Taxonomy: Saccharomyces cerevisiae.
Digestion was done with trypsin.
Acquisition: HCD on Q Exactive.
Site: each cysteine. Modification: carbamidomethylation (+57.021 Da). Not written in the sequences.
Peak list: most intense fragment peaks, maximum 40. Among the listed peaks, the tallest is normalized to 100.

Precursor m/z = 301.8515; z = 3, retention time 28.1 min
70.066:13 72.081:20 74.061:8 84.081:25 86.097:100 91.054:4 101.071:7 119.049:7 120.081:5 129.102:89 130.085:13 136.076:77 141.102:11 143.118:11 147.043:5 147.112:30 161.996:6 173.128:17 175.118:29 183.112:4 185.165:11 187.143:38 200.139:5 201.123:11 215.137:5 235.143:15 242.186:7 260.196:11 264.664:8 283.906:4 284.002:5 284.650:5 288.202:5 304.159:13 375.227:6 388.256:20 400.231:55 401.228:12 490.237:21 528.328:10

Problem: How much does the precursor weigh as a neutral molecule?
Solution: M = (m/z − 1.00728) × 3 = 902.533 Da.

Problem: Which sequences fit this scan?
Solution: YVLKPQR 90%

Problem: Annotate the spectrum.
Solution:
* 175.118 = y1
* 400.231 = y3
* 528.328 = y4
* 264.664 = y4(2+)
* 235.143 = a2
* 242.186 = int LK
* 70.066 = imm P
* 72.081 = imm V
* 84.081 = imm K-NH3
* 86.097 = imm L/I
* 101.071 = imm Q
* 136.076 = imm Y

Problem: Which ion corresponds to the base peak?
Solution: The ion imm L/I accounts for m/z 86.097: the immonium ion of leucine or isoleucine.

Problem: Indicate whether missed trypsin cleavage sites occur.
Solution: No.

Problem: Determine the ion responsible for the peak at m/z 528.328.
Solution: It is y4 at m/z 528.328: the last 4 residues (KPQR), charge 1+.